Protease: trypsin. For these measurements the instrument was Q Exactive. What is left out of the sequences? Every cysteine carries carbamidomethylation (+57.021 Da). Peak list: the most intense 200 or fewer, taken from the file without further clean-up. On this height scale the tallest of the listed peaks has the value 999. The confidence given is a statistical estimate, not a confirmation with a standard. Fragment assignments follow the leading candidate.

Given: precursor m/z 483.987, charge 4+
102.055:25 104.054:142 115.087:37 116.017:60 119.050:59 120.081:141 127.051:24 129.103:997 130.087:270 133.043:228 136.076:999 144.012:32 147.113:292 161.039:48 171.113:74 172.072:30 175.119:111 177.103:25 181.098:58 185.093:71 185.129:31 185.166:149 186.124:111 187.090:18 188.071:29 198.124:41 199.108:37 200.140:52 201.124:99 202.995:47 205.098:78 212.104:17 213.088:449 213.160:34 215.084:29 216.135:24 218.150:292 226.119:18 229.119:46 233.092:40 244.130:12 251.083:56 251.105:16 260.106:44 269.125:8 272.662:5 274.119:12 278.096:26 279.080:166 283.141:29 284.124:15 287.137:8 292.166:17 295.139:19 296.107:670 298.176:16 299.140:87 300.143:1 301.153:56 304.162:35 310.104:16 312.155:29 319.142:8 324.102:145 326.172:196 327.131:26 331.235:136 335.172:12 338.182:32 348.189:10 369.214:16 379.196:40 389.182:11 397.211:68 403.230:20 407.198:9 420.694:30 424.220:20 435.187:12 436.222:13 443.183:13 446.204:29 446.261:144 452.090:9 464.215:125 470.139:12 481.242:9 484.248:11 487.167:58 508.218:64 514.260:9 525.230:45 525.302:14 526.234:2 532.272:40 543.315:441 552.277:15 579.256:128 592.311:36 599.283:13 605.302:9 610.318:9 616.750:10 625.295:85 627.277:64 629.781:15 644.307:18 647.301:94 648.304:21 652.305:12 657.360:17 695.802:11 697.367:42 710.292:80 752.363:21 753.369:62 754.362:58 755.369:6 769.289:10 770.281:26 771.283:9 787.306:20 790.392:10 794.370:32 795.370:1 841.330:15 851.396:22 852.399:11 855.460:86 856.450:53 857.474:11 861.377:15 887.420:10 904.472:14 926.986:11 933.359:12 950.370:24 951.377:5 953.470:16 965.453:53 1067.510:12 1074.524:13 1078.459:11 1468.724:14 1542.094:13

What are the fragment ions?
136.08 is imm(Y); 129.10 is y1-H2O; 296.11 is a2; 213.09 is int PD; 543.32 is y5; 147.11 is y1; 218.15 is y2; 130.09 is y1-NH3; 133.04 is a1; 326.17 is int PDI; 324.10 is b2; 446.26 is y4; 331.24 is y3; 579.26 is b9-H2O^2+; 464.22 is b11^3+; 186.12 is int GK; 201.12 is y2-NH3; 855.46 is y8; 171.11 is int PT-CO; 185.09 is int PD-CO; 397.21 is int PDIA; 487.17 is b3; 181.10 is int PT-H2O; 301.15 is int GKD; 200.14 is y2-H2O; 229.12 is int DI; 525.23 is int PTNPD; 199.11 is int PT; 185.13 is int IA; 327.13 is int NPD; 770.28 is b6-NH3; 216.14 is int KD-CO; 950.37 is b7; 787.31 is b6; 292.17 is int YK; 212.10 is int NP; 657.36 is y6; 629.78 is b10-H2O^2+; 525.30 is y5-H2O; 244.13 is int KD; 695.80 is b11^2+; 1078.46 is b8; 771.28 is b6-NH3 isotope; 951.38 is b7 isotope; 526.23 is int PTNPD isotope

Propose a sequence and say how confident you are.
CYYGKDYKPTNPDIAK (confident)
Probably co-isolated: NGFDEVER, charge 2, m/z 483.22; its peaks: 172.07 is b2; 175.12 is y1; 304.16 is y2; 319.14 is b3; 403.23 is y3; 532.27 is y4; 647.30 is y5; 794.37 is y6; 851.40 is y7